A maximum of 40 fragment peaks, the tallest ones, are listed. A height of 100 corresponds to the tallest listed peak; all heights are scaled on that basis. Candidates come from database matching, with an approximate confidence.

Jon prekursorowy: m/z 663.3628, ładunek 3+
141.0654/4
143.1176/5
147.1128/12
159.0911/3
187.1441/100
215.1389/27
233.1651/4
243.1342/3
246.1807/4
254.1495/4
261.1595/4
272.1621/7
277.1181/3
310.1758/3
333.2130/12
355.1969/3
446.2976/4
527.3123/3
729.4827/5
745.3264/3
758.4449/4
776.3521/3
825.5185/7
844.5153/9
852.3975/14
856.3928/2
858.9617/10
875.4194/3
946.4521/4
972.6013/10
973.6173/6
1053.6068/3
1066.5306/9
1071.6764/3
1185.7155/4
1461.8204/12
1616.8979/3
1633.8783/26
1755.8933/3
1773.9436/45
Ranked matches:
1. TLGT(-18.01)GDFENVKDGLLISVK - 65%
2. TLGTGD(-18.01)FENVKDGLLISVK - 20%
3. another sequence or form - 15%
The fragments leave the site open.
Protein match: T9SS sorting signal type C domain-containing protein (SAMN05444388_1341, A0A1M5WDX0)
Protein positions: 376-394
Measured neutral mass: 1987.067 Da
Peak assignments, taking the likeliest candidate: 141.0654 is int(GT(-18.01)) | 147.1128 is y1 | 187.1441 is a2 | 215.1389 is b2 | 246.1807 is y2 | 254.1495 is b3-H2O | 272.1621 is b3 | 277.1181 is int(FE) | 333.2130 is y3 | 355.1969 is b4 | 446.2976 is y4 | 729.4827 is y7 | 844.5153 is y8 | 858.9617 is y16++ | 972.6013 is y9 | 1071.6764 is y10 | 1185.7155 is y11 | 1461.8204 is y13 | 1633.8783 is y15 | 1773.9436 is y17

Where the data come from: Sample species: Flavobacterium johnsoniae. The sample: strain: CJ1827 (streptomycin-resistant derivative of ATCC 17061); material: cell lysate; medium: Casitone Yeast Extract (CYE); extract: anti-GFP co-immunoprecipitation after DSSO cross-linking. Proteins were cut into peptides with trypsin. Analysis was carried out on Q Exactive Plus. Processing: isotope clusters collapsed and converted to charge 1; other peaks left as measured.